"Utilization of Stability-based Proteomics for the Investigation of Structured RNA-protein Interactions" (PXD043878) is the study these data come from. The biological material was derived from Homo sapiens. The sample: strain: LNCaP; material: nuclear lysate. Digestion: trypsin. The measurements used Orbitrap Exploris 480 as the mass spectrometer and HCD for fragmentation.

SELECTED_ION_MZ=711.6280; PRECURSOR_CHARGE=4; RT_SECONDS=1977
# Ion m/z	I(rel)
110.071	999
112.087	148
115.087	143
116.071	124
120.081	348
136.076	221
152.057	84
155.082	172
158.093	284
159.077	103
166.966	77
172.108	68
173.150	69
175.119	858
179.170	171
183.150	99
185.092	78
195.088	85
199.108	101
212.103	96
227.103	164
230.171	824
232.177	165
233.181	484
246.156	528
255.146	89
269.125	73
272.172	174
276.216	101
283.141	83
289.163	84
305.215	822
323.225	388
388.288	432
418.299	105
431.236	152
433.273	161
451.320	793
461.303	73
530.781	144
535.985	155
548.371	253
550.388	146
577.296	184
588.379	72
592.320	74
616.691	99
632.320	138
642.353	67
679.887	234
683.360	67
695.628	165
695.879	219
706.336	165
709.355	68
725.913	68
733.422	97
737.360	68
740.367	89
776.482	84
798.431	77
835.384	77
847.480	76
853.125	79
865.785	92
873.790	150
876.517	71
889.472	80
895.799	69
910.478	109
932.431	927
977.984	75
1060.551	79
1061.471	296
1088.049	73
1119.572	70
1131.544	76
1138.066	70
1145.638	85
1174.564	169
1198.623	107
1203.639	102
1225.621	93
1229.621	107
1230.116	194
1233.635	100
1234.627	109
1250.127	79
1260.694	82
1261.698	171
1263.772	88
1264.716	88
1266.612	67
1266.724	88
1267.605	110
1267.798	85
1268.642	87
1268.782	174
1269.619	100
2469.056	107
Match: (+304.21)-M(+15.99)RAEAMNIK(+304.21)IEPEETTEAR
Probability: 65%
Other possibilities: (+304.21)-MRAEAM(+15.99)NIK(+304.21)IEPEETTEAR (25%)
The fragments leave the site open.
From protein: Lysine-specific demethylase 5B (KDM5B, Q9UGL1)
Residues: 234-252
Organism: Homo sapiens
Observed mass: 2842.483 Da
Assigned peaks (top candidate): {"y8": 932.43, "y1": 175.12, "intact tag": 305.22, "y2": 246.16, "y9": 1061.47, "y1-NH3": 158.09, "precursor-CH4SO++++ 13C": 695.88, "y5": 577.30, "y10": 1174.56, "precursor-CH4SO++++": 695.63, "y6": 706.34, "b5-H2O++": 431.24, "immonium R-NH3": 112.09, "b7-CH4SO": 1060.55, "y7": 835.38}